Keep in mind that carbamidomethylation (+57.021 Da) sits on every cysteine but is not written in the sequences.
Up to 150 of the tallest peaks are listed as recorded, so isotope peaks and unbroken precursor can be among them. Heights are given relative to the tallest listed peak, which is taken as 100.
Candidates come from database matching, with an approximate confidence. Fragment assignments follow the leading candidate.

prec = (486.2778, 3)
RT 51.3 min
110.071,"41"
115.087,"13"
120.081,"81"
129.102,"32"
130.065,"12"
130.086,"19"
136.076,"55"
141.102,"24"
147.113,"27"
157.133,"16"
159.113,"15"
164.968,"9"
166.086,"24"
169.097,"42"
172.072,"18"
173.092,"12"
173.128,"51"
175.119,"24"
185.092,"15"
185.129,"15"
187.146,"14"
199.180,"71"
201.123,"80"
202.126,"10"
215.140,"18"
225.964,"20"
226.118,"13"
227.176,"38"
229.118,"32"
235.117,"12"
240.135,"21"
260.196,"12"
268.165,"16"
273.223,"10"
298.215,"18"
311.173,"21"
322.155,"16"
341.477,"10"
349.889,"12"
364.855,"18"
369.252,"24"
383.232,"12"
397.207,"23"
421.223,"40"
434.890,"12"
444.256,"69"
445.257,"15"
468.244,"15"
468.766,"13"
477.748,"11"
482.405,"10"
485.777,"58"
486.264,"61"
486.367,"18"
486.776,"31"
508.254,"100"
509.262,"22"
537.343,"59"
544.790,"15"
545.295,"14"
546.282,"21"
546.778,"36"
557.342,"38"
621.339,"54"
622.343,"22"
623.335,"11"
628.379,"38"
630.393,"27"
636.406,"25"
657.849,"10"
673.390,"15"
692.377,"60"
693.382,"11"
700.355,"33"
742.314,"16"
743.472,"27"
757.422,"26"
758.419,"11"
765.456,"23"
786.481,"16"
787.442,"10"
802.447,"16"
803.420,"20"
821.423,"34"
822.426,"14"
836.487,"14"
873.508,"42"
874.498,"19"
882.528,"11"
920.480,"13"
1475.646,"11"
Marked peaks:
175.119	y1 +R
322.155	y2 +M(+15.99)
421.223	y3 +V
508.254	y4 +S
621.339	y5 +L
311.173	y5^2
692.377	y6 +A
821.423	y7 +E
920.480	y8 +V
544.790	y10^2 +PA
227.176	b2 +IL
298.215	b3 +A
369.252	b4 +A
537.343	b6 +PA
636.406	b7 +V
765.456	b8 +E
836.487	b9 +A
444.256	y4-64
557.342	y5-64
628.379	y6-64
757.422	y7-64
803.420	y7-18
199.180	a2
240.135	AAP internal
268.165	PAV internal
397.207	PAVE internal
468.244	PAVEA internal
445.257	y4-64 13C
545.295	y10^2 13C
622.343	y5 13C
693.382	y6 13C
758.419	y7-64 13C
822.426	y7 13C
Potential peptides:
  ILAAPAVEALSVM(+15.99)R (0.99)
PTMs: oxidation on M13; Precursor error: -0.3 ppm; Share of listed intensity explained: 43%; From protein: UDP-glucose ceramide glucosyltransferase-like 1 (uggt1, A0A8D3CES2); Position in protein: 323-336; Taxon: Scophthalmus maximus; Residues the ladder does not order: P5-A6

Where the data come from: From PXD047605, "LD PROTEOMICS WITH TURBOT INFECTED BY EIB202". The sample was obtained from Scophthalmus maximus. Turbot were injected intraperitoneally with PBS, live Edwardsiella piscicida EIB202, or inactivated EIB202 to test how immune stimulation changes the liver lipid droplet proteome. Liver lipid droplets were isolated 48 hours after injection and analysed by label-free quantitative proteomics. The sample: material: liver lipid droplets; time: 48 hours post-injection; treatment: PBS injection (control). Digest: trypsin. Fragmentation by HCD; spectra measured on Q Exactive HF.